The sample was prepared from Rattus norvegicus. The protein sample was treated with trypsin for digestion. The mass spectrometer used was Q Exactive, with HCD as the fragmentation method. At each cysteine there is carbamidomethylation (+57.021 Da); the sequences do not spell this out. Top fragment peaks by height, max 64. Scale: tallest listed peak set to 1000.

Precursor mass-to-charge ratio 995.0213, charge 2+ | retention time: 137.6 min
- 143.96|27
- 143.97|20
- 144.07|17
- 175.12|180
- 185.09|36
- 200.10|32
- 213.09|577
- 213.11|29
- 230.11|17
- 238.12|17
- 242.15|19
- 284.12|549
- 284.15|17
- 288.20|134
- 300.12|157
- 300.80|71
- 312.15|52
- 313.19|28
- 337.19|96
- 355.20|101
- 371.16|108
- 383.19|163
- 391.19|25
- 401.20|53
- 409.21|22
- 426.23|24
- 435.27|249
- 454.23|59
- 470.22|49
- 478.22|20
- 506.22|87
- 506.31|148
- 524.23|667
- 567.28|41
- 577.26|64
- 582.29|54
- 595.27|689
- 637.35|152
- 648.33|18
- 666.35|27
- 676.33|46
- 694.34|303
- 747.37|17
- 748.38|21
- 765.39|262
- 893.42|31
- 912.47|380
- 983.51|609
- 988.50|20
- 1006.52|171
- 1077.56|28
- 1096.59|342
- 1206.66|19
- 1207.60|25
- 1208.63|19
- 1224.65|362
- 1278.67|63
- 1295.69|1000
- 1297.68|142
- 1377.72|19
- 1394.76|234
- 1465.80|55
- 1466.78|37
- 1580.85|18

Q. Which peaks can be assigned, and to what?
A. {"175.12": "y1", "185.09": "SP internal", "200.10": "AQ internal", "213.09": "PD internal", "242.15": "QL internal", "284.12": "PDA internal", "288.20": "y2", "300.12": "SPD internal", "312.15": "b3", "313.19": "AQL internal", "371.16": "SPDA internal", "383.19": "PDAV internal", "391.19": "b4-H2O", "409.21": "b4", "435.27": "y3", "454.23": "PDAVA internal", "506.22": "b5-H2O", "506.31": "y4", "524.23": "b5", "567.28": "a6", "577.26": "b6-H2O", "582.29": "PDAVAQ internal", "595.27": "b6", "637.35": "y5", "666.35": "a7", "676.33": "b7-H2O", "694.34": "b7", "748.38": "y6-NH3", "912.47": "y7", "983.51": "y8", "1006.52": "b10", "1077.56": "b11", "1096.59": "y9", "1207.60": "b12-NH3", "1224.65": "y10", "1278.67": "y11-NH3", "1295.69": "y11", "1377.72": "y12-NH3", "1394.76": "y12", "1465.80": "y13"}

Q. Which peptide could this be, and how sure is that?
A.
- [Gln->pyro-Glu]-QLSPDAVAQLAFQMAFLR (confidence 0.99)

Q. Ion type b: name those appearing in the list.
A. b3, b4, b5, b6, b7, b10 and b11.

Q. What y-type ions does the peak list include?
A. y1, y2, y3, y4, y5, y7, y8, y9, y10, y11, y12 and y13.